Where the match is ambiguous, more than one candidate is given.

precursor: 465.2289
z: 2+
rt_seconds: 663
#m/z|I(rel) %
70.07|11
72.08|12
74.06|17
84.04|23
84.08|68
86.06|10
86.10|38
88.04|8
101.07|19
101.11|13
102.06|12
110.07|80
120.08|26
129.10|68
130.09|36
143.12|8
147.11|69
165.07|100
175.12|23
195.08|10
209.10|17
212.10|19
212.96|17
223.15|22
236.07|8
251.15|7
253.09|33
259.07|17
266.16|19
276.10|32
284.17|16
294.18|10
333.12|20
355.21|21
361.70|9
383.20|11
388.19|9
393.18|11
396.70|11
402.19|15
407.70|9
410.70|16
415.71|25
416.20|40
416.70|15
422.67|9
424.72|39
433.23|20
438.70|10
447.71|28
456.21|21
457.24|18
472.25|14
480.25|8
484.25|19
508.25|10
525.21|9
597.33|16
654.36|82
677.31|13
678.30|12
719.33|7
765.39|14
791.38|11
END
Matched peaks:
- 147.11: y1 +K
- 284.17: y2 +H
- 355.21: y3 +A
- 484.25: y4 +E
- 597.33: y5 +L
- 654.36: y6 +G
- 276.10: b2 +M[Oxidation]Q
- 333.12: b3 +G
- 129.10: y1-H2O
- 130.09: y1-NH3
- 266.16: y2-H2O
- 765.39: y7-NH3
- 383.20: y7-NH3++
- 212.10: b2-CH4SO
- 259.07: b2-NH3
- 433.23: precursor-CH4SO++
- 84.04: immonium E-H2O
- 84.08: immonium K-NH3
- 86.10: immonium L/I
- 101.07: immonium Q
- 101.11: immonium K
- 102.06: immonium E
- 110.07: immonium H
Best candidate: M[Oxidation]QGLEAHK [0.99]
Elemental formula: C38H64N12O13S | Monoisotopic mass: 928.4437 Da | Precursor error: -0.4 ppm | Matched intensity: 51% | From protein: Tricarboxylate transport protein, mitochondrial (SLC25A1, P79110) | Location: 248-255 | Species: Bos taurus | Order not fixed by the main ion series: M1-Q2

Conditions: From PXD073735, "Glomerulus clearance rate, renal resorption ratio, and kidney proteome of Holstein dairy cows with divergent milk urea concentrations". Sample: Bos taurus. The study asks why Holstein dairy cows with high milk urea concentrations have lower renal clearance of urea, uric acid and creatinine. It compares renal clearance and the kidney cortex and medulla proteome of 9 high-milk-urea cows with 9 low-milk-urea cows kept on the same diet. Sample conditions: strain: German Holstein; material: kidney cortex and medulla; medium: total mixed ration, 15% crude protein. Digested with trypsin. MS used: Q Exactive HF.